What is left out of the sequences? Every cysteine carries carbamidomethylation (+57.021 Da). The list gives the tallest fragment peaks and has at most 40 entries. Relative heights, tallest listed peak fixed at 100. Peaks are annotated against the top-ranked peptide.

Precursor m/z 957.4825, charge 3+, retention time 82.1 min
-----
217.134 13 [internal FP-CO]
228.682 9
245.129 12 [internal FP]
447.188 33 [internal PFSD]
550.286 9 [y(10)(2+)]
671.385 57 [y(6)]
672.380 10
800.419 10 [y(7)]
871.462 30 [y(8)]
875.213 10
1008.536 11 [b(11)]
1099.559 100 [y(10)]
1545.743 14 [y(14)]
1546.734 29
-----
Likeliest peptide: GLPAAGADLIELGFPFSDPMAEGPTIQR
How sure: uncertain
Could also be: none found
Measured neutral mass: 2869.426 Da

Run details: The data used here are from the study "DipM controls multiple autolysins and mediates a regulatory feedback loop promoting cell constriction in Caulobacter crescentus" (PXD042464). Species of origin: Caulobacter vibrioides. Experimental condition: strain: NA1000 derivative; material: cells; extract: anti-FLAG co-immunoprecipitation after formaldehyde crosslinking. Digestion was done with trypsin. Precursors were fragmented using HCD; instrument: Q Exactive Plus.